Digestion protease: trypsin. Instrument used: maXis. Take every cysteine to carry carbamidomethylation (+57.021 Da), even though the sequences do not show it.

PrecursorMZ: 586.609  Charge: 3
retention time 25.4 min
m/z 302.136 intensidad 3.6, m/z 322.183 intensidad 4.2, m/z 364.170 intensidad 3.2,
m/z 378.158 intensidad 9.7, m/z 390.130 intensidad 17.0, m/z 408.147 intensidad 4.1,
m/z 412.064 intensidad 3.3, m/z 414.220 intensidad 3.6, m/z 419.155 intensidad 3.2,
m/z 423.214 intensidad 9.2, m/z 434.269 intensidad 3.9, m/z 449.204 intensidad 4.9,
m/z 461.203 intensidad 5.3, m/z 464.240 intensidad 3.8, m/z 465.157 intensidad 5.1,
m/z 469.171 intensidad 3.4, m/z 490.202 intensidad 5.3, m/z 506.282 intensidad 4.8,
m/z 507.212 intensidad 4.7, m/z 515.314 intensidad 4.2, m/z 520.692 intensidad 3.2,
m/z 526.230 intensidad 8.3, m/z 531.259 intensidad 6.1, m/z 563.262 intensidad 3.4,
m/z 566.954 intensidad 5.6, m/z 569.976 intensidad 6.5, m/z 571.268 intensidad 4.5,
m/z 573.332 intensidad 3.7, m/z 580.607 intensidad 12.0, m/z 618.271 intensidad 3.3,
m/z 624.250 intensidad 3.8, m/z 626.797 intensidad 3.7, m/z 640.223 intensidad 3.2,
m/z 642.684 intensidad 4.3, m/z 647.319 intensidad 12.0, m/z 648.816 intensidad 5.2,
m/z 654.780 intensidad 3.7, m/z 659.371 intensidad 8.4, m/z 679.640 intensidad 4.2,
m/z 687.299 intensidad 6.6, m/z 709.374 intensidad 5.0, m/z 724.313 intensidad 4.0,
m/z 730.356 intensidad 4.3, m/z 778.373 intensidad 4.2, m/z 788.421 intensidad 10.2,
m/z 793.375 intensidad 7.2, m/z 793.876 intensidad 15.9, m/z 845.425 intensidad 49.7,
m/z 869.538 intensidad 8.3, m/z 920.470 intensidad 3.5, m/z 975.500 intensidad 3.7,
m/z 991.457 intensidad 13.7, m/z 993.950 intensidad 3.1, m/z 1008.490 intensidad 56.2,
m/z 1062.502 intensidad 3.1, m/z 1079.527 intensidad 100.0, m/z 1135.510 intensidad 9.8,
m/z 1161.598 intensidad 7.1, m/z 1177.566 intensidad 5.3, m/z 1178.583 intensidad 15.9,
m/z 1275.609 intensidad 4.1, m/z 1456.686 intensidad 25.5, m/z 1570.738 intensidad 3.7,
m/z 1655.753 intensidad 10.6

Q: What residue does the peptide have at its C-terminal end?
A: Arginine, written R.

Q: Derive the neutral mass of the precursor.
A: Multiplying (m/z − 1.00728) by 3 gives a neutral mass of 1756.805 Da.

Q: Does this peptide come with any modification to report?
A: No.

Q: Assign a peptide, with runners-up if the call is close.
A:
1. TAEYDVAYGESHLFR	secure

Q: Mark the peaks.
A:
  1079.527 y9
  1008.490 y8
  845.425 y7
  1456.686 y12
  1178.583 y10
  991.457 y8-NH3
  647.319 y11 2+
  580.607 parent-H2O 3+
  423.214 y7 2+
  659.371 y5
  793.375 y13 2+
  531.259 y9-H2O 2+
  449.204 int YDVA
  507.212 int EYDV
  322.183 y2
  1275.609 y11-H2O
  302.136 b3
  1062.502 y9-NH3

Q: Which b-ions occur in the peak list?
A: b3.

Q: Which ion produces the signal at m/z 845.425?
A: The peak at m/z 845.425 is assigned to y7, which represents the last 7 residues (GESHLFR), charge 1+.